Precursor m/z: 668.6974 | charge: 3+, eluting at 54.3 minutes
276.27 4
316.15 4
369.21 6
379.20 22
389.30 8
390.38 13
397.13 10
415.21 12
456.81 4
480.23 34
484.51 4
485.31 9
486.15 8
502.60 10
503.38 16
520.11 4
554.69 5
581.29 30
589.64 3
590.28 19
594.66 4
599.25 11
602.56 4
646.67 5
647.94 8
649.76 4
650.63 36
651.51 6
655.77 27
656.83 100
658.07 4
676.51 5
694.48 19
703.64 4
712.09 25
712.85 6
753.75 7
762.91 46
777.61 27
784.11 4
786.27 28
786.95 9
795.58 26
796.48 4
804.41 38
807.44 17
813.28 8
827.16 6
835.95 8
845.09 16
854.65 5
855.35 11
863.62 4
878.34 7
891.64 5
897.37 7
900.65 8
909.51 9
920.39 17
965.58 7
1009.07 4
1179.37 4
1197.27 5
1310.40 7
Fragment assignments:
762.91,b16^2
804.41,b17-18^2
480.23,y4
581.29,y5
655.77,b14^2
795.58,y16^2
379.20,y3
694.48,y6
590.28,b13-18^2
807.44,y7
920.39,b19-18^2
845.09,y17^2
415.21,b4
599.25,b13^2
397.13,b4-18
909.51,y18^2
835.95,y17-18^2
897.37,b9
965.58,y9
316.15,b3
Candidate: ADEVGAQIIAASALLTTTMK
Reliability: confident
PTMs: none | Molecular formula: C86H150N22O30S | Monoisotopic mass: 2003.0609 Da | Precursor mass error: +4.7 ppm | Organism: Acetobacterium wieringae | Measured neutral mass: 2003.070 Da

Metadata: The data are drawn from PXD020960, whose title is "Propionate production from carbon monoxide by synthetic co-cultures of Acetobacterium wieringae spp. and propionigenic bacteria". The study's record names Acetobacterium wieringae and Anaerotignum neopropionicum DSM 3847. Protease: trypsin. Instrument: LTQ Orbitrap (fragmentation by CID). Fragment masses are of low resolution, good to about 0.5 m/z.